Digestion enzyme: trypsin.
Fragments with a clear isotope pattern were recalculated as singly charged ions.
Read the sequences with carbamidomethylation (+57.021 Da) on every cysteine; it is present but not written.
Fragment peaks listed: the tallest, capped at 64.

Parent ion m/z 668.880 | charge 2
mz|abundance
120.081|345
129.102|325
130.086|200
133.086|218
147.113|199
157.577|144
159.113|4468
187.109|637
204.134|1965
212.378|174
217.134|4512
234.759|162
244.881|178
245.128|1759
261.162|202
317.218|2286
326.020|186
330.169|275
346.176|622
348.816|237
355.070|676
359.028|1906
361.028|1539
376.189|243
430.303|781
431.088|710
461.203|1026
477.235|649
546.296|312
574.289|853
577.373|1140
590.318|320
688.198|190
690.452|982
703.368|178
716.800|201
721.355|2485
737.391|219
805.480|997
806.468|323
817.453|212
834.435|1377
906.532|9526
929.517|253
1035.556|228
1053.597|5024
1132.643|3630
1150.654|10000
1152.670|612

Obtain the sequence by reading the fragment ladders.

The uncharged mass of the precursor at m/z 668.880 (2+) is 1335.745 Da.

Reading the y ions from the C-terminus, with water plus a proton (19.018) as the start:
y1 147.113: +128.095 = K
y2 204.134: +57.021 = G
y3 317.218: +113.084 = L/I
y4 430.303: +113.085 = L/I
y5 577.373: +147.070 = F
y6 690.452: +113.079 = L/I
y7 805.480: +115.028 = D
y8 906.532: +101.052 = T
y9 1053.597: +147.065 = F
y10 1150.654: +97.057 = P
Last y -> MH+ (whole peptide): 186.10 = a gap that fits W, or S + V (order open)

Reading, N- to C-terminus: (186.10 Da)PFTDLFLLGK (unresolved stretches are given as masses). Any L could be I.

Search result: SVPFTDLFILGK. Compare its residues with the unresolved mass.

- SV: calculated 186.100, observed 186.10
The peptide's calculated mass is 1335.744 Da.

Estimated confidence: firm, 99%
Labelled peaks:
m/z 120.081: F immonium
m/z 129.102: y1-H2O
m/z 130.086: y1-NH3
m/z 147.113: y1
m/z 159.113: a2
m/z 187.109: b2
m/z 204.134: y2
m/z 217.134: int PF-CO
m/z 245.128: int PF
m/z 261.162: int LF
m/z 317.218: y3
m/z 346.176: int PFT
m/z 376.189: int DLF
m/z 430.303: y4
m/z 461.203: int PFTD
m/z 477.235: int FTDL
m/z 574.289: int PFTDL
m/z 577.373: y5
m/z 690.452: y6
m/z 721.355: int PFTDLF
m/z 805.480: y7
m/z 906.532: y8
m/z 1053.597: y9
m/z 1132.643: y10-H2O
m/z 1150.654: y10